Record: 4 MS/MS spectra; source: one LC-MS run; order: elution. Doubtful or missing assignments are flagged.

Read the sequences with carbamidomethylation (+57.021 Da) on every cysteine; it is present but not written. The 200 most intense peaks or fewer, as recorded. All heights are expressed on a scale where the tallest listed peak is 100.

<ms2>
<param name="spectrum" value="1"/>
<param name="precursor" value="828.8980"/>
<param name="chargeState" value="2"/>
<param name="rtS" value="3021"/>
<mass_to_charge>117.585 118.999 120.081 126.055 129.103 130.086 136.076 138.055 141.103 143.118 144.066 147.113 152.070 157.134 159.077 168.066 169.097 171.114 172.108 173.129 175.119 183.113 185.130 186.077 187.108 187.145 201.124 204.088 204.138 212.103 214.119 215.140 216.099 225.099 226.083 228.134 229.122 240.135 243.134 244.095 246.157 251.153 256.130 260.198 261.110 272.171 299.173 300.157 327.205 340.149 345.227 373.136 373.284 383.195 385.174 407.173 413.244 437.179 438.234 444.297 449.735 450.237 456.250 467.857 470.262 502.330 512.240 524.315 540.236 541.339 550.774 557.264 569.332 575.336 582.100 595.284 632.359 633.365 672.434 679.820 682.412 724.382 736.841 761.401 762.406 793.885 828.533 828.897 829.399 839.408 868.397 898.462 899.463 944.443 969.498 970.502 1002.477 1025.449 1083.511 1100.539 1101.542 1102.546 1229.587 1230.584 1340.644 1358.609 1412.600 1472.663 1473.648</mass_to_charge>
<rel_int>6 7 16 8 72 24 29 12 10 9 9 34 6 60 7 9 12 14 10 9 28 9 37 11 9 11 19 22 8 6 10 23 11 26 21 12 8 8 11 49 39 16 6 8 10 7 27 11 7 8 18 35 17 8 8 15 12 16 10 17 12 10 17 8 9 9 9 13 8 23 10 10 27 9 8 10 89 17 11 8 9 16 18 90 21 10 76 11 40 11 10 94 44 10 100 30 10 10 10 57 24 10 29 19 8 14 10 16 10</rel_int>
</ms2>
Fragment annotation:
y2	246.157
y3	345.227
y4	444.297
y5	575.336
y6	632.359
y7	761.401
y8	898.462
y8²⁺	449.735
y9	969.498
y10	1100.539
y10²⁺	550.774
y11	1229.587
y12²⁺	679.820
y13	1472.663
y13²⁺	736.841
b2	185.130
b3	299.173
b5	557.264
b9	1025.449
y1-NH3	172.108
y10-NH3	1083.511
b5-NH3	540.236
a2	157.134
prec²⁺	828.897
internal NE-CO	216.099
internal NE-H2O	226.083
internal LN	228.134
internal NE	244.095
internal MAH	340.149
internal NEE	373.136
y8²⁺ isotope	450.237
y6 isotope	633.365
y7 isotope	762.406
y8 isotope	899.463
y9 isotope	970.502
y10 isotope	1101.542
y10 2nd isotope	1102.546
y11 isotope	1230.584
Peptide call: ALNEEMAHEGMVVGR(+14.02)
ID confidence: leaning, 70%
Runners-up: something unlisted - doubtful, 30%

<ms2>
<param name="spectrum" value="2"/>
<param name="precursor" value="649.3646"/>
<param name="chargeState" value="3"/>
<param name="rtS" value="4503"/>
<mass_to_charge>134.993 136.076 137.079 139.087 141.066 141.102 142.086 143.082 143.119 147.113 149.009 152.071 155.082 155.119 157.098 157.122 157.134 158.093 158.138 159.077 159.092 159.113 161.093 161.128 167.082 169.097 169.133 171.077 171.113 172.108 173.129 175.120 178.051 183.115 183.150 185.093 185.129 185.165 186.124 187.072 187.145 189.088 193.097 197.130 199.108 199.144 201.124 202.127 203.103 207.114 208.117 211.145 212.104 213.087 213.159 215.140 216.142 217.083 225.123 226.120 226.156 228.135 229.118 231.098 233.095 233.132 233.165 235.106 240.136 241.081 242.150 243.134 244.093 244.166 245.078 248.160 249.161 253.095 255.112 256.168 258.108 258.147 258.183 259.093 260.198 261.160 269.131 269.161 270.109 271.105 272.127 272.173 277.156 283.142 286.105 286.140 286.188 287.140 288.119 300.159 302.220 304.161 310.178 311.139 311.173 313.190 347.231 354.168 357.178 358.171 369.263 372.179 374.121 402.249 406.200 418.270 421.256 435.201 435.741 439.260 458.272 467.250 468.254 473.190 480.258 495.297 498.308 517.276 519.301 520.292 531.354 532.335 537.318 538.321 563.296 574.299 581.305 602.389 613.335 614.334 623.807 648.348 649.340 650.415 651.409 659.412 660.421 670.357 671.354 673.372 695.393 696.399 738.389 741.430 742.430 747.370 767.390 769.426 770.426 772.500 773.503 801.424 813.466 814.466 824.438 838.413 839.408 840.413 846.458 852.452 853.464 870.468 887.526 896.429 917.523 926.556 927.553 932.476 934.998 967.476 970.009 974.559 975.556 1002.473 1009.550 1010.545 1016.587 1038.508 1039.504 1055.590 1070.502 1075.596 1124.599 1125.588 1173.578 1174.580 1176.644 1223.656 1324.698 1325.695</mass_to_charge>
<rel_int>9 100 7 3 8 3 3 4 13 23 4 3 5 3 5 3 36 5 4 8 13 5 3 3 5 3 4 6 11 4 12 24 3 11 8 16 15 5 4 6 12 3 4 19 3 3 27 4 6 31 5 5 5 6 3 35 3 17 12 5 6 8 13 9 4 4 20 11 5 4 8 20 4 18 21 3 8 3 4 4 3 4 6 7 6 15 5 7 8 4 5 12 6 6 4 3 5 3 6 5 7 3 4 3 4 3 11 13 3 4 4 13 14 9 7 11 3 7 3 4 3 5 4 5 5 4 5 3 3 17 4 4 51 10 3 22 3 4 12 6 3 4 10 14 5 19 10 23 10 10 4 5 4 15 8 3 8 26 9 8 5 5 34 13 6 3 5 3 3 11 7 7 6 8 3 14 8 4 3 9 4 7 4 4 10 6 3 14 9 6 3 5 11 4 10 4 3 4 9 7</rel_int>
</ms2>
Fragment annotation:
y1	147.113
y2	260.198
y3	347.231
y4	418.270
y5	531.354
y6	602.389
y7	659.412
y8	772.500
y9	887.526
y10	974.559
y12	1176.644
b3	369.263
b4	498.308
b5	613.335
b6	670.357
b7	769.426
b8	870.468
b8²⁺	435.741
b11	1173.578
y4-NH3²⁺	201.124
a7	741.430
b5 isotope	614.334
y7 isotope	660.421
b6 isotope	671.354
a7 isotope	742.430
b7 isotope	770.426
y8 isotope	773.503
y10 isotope	975.556
b11 isotope	1174.580
Peptide call: RIVEN(+0.98)GVTTSDLGAIASLK at M+1
ID confidence: fairly confident, 90%
Runners-up: none close
Modified residues: deamidation on N5 | Cleavages seen: 16 of 18 | Protein: Beta-ketoacyl-[acyl-carrier-protein] synthase III (fabH, Q1PYH3) | Species: Kuenenia stuttgartiensis

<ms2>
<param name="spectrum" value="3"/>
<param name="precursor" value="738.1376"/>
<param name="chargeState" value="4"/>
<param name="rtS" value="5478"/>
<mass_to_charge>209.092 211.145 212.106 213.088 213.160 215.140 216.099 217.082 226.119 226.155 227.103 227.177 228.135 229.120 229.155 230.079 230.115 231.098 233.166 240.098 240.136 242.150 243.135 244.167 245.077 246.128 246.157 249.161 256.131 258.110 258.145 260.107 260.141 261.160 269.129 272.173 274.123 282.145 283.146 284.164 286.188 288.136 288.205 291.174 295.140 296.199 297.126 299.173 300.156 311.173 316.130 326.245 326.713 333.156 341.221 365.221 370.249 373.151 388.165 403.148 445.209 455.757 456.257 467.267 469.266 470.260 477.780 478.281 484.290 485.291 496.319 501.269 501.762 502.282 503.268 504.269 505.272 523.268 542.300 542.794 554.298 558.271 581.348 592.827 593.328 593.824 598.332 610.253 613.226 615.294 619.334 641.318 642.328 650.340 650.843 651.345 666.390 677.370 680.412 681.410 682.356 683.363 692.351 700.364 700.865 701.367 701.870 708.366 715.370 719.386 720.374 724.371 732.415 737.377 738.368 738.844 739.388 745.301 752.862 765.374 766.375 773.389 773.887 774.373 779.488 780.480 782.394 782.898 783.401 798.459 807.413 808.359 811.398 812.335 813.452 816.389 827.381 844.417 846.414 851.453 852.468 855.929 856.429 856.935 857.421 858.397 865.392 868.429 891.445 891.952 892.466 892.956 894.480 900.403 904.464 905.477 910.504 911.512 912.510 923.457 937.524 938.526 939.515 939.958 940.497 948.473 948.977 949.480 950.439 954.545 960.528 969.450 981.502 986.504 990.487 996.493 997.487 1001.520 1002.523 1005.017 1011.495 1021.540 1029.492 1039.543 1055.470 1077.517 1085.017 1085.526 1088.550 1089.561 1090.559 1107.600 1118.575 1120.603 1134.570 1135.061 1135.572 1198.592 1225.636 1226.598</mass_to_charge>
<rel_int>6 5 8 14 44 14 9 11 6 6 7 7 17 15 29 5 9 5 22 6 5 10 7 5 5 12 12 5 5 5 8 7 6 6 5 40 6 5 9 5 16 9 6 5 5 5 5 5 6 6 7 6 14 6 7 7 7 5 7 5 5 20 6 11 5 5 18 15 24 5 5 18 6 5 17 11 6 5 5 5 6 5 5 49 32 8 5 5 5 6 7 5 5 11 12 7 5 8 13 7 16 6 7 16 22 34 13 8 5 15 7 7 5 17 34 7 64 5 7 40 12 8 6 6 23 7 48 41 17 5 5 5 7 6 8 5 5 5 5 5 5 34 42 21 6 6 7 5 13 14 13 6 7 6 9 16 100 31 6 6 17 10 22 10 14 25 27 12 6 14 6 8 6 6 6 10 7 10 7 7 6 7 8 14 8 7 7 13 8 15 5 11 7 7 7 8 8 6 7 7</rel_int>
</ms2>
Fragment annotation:
y8	954.545
y8²⁺	477.780
y9²⁺	542.300
y10²⁺	592.827
y11²⁺	650.340
y12²⁺	700.865
y13²⁺	782.394
y14²⁺	855.929
y15²⁺	891.445
y16²⁺	948.473
y17²⁺	1005.017
y18²⁺	1085.017
y19²⁺	1134.570
y25³⁺	940.497
b4	370.249
b5	484.290
b6	581.348
b6²⁺	291.174
b7	680.412
b8	779.488
b9	939.515
b9²⁺	470.260
b12²⁺	619.334
y8-NH3	937.524
y8-NH3²⁺	469.266
y12-NH3²⁺	692.351
y13-H2O²⁺	773.389
y16-NH3²⁺	939.958
y17-NH3²⁺	996.493
b3-NH3	240.136
b5-NH3	467.267
a9	911.512
internal AGI	242.150
internal PVV	296.199
internal INA	299.173
internal NPV	311.173
internal NAF	333.156
internal CIN	388.165
internal PVVCIN	683.363
y8²⁺ isotope	478.281
b5 isotope	485.291
y10²⁺ isotope	593.328
y11²⁺ isotope	650.843
y11²⁺ 2nd isotope	651.345
b7 isotope	681.410
y12²⁺ isotope	701.367
y12²⁺ 2nd isotope	701.870
y13-H2O²⁺ isotope	773.887
y13²⁺ isotope	782.898
y13²⁺ 2nd isotope	783.401
y14²⁺ isotope	856.429
y14²⁺ 2nd isotope	856.935
y15²⁺ isotope	891.952
a9 isotope	912.510
y8-NH3 isotope	938.526
y16²⁺ isotope	948.977
y16²⁺ 2nd isotope	949.480
y18²⁺ isotope	1085.526
Peptide call: KAGINPVVCINAFYTDTEPEINAVRR at M+2
ID confidence: confident, 99%
Runners-up: none close
Modified residues: only the fixed ones | Cleavages seen: 16 of 25 | Protein: Formate--tetrahydrofolate ligase (ftsH, Q1PUK7) | Species: Kuenenia stuttgartiensis

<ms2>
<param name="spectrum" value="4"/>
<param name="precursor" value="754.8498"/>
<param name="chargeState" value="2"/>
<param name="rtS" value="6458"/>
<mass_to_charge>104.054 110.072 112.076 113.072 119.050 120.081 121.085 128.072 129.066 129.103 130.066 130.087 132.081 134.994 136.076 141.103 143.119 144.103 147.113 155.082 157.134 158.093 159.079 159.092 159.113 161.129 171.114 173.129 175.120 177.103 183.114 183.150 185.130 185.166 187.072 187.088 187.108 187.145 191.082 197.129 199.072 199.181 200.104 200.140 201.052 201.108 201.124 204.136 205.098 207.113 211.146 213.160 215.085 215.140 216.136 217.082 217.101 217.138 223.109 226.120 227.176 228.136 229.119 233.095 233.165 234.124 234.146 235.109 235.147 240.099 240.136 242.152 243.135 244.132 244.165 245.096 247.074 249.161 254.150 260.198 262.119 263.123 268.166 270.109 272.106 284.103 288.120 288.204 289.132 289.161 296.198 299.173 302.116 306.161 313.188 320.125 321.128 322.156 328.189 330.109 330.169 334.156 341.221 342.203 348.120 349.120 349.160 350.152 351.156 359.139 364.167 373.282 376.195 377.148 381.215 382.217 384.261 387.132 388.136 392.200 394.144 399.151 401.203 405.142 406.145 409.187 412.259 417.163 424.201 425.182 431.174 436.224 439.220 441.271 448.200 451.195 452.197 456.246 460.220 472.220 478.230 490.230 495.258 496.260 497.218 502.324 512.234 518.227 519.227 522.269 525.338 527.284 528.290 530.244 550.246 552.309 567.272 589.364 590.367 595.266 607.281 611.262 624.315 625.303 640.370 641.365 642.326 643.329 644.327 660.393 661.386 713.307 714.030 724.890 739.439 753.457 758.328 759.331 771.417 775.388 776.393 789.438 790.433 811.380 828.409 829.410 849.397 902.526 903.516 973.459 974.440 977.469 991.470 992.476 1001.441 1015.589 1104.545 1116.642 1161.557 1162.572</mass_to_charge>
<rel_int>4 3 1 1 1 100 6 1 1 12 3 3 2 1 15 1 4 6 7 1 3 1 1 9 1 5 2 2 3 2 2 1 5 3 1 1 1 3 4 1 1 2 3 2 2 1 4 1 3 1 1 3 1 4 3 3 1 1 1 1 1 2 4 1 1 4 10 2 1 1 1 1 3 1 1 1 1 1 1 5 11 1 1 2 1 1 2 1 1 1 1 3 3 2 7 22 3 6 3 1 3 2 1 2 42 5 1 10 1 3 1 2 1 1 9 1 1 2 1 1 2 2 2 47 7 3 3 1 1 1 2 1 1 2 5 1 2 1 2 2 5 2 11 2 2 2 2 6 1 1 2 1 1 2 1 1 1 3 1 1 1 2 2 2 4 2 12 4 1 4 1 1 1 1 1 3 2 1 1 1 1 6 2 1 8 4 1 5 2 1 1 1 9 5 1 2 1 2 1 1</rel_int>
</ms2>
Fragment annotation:
y1	147.113
y2	234.146
y3	381.215
y4	495.258
y5	642.326
y6	828.409
y7	991.470
b2	201.052
b3	348.120
b4	405.142
b5	518.227
y1-H2O	129.103
y1-NH3	130.087
y2-H2O	216.136
y4-NH3	478.230
y5-H2O	624.315
y5-NH3	625.303
y6-NH3	811.380
y7-H2O	973.459
y7-NH3	974.440
b3-H2O	330.109
b4-H2O	387.132
a3	320.125
a4	377.148
a5	490.230
internal GI-CO	143.119
internal GI	171.114
internal FG-CO	177.103
internal FG	205.098
internal FS-CO	207.113
internal FN-CO	234.124
internal FS	235.109
internal FN	262.119
internal WF-CO	306.161
internal YW-CO	322.156
internal WF	334.156
internal YW	350.152
internal FNF	409.187
internal WFN	448.200
internal YWF	497.218
internal WFNF	595.266
internal YWFN	611.262
immonium F	120.081
immonium Y	136.076
immonium W	159.092
immonium F isotope	121.085
y2 isotope	235.147
internal FN isotope	263.123
a3 isotope	321.128
b3 isotope	349.120
internal YW isotope	351.156
y3 isotope	382.217
b4-H2O isotope	388.136
b4 isotope	406.145
y4 isotope	496.260
b5 isotope	519.227
y5 isotope	643.329
y5 2nd isotope	644.327
y6 isotope	829.410
y7 isotope	992.476
Peptide call: (+27.99)-GDFGIYWFNFSK
ID confidence: fairly confident, 90%
Runners-up: none close
Modified residues: formylation on the N-terminus | Cleavages seen: 10 of 11 | Protein: Hydrazine synthase subunit alpha (kuste2861, Q1Q0T2) | Species: Kuenenia stuttgartiensis

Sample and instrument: Organisms in this study: Candidatus Kuenenia stuttgartensis and Candidatus Brocadia sapporoensis. Bead-beating lysis, TCA precipitation, reduction/alkylation, trypsin digestion, HLB desalting, optional ZIC glycopeptide enrichment or in-gel digestion; nanoLC C18 on Q Exactive Plus, DDA top10 (MS2 17K or 140K resolution). Sample details: material: enrichment culture biomass. enzyme=trypsin. Spectra were acquired by HCD fragmentation.